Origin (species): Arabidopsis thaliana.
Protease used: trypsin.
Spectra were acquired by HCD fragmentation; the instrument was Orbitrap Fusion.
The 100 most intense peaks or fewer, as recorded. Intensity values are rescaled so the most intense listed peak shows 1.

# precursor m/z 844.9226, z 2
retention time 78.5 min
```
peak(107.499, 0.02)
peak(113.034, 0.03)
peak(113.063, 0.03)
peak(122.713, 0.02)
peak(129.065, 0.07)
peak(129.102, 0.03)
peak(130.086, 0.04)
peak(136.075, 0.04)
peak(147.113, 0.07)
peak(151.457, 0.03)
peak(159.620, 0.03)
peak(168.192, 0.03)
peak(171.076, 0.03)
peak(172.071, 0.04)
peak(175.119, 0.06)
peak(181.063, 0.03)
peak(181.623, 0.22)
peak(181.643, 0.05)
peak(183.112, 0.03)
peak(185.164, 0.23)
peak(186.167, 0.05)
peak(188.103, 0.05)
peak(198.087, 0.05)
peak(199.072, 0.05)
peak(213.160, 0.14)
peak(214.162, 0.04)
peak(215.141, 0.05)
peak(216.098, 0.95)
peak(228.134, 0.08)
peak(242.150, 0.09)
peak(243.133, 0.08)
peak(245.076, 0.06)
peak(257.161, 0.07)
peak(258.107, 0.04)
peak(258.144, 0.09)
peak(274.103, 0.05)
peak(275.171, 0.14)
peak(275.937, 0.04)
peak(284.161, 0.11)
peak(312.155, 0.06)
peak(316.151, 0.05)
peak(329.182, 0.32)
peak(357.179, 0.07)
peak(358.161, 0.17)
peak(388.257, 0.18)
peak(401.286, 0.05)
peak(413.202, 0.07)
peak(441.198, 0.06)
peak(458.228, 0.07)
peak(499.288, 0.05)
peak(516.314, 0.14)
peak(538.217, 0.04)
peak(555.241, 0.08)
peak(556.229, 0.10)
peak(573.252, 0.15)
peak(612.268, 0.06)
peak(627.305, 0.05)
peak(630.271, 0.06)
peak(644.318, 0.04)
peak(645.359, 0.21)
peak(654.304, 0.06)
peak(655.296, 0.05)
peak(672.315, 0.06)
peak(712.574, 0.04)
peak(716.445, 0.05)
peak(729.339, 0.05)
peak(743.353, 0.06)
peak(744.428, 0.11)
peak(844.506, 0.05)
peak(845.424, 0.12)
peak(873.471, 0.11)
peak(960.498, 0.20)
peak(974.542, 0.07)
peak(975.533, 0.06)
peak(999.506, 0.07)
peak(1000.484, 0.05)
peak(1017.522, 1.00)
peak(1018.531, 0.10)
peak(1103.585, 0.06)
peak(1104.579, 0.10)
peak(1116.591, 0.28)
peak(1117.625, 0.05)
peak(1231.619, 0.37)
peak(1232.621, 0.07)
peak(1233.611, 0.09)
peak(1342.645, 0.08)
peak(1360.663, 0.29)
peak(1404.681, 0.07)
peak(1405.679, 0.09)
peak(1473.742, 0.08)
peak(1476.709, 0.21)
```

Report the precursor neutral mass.
1687.831 Da, from (m/z − 1.00728) × 2.

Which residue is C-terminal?
It is lysine (K).

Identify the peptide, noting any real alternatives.
TNLEDVGSEVEQIQK
How sure: confident
Lower-ranked matches: none in contention

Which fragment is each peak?
y1-H2O (129.10), y1-NH3 (130.09), y1 (147.11), a2 (188.10), b2-H2O (198.09), b2-NH3 (199.07), internal-LE-CO (215.14), b2 (216.10), internal-NL (228.13), internal-QI (242.15), internal-LE (243.13), internal-ED (245.08), y2-H2O (257.16), internal-EQ (258.11), y2-NH3 (258.14), internal-GSE (274.10), y2 (275.17), b3-NH3 (312.16), internal-SEV (316.15), b3 (329.18), internal-NLE (357.18), internal-LED (358.16), y3 (388.26), b4-NH3 (441.20), b4 (458.23), y4-NH3 (499.29), y4 (516.31), b5-H2O (555.24), b5-NH3 (556.23), b5 (573.25), y5 (645.36), b6-H2O (654.30), b6-NH3 (655.30), b6 (672.32), b7 (729.34), y6 (744.43), y7 (873.47), y8 (960.50), y9-H2O (999.51), y9-NH3 (1000.48), y9 (1017.52), y9 isotope (1018.53), y10 (1116.59), y11 (1231.62), y11 isotope (1232.62), y12-H2O (1342.65), y12 (1360.66), y13 (1473.74)

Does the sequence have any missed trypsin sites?
No, none.

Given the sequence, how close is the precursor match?
A theoretical m/z of 844.9205 puts the error at +2.5 ppm.

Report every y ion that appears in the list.
y1, y2, y3, y4, y5, y6, y7, y8, y9, y10, y11, y12 and y13.

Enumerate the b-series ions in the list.
b2, b3, b4, b5, b6 and b7.